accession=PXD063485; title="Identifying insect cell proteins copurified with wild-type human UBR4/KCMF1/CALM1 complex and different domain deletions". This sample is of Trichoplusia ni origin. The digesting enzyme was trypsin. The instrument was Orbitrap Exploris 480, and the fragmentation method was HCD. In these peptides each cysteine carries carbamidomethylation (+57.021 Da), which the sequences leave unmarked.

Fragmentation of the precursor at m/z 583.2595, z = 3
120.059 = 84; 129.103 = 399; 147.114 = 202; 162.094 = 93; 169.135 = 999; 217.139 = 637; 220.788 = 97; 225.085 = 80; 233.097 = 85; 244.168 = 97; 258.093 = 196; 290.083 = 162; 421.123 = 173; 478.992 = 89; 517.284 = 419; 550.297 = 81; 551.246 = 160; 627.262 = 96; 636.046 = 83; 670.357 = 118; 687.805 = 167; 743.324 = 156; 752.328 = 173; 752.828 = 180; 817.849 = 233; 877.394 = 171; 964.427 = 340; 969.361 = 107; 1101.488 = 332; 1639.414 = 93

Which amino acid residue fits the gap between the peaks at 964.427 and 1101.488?
Observed difference: 137.061. Matching residue: histidine (H). Residue mass: 137.059.

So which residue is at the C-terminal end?
K, lysine.

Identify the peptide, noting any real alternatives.
* LMECLHSACEPCIK (0.99)

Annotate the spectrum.
147.114 y1 | 517.284 y4 | 877.394 y7 | 964.427 y8 | 1101.488 y9 | 551.246 y9++ | 687.805 y11++ | 752.328 y12++ | 817.849 y13++ | 129.103 y1-H2O | 743.324 y12-H2O++ | 217.139 a2 | 258.093 internal PC | 290.083 internal EC | 421.123 internal MEC | 752.828 y12++ iso1

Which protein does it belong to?
E3 ubiquitin-protein ligase TRIM33 (LOC113500246, A0A7E5W7Z8), residues 114 to 127.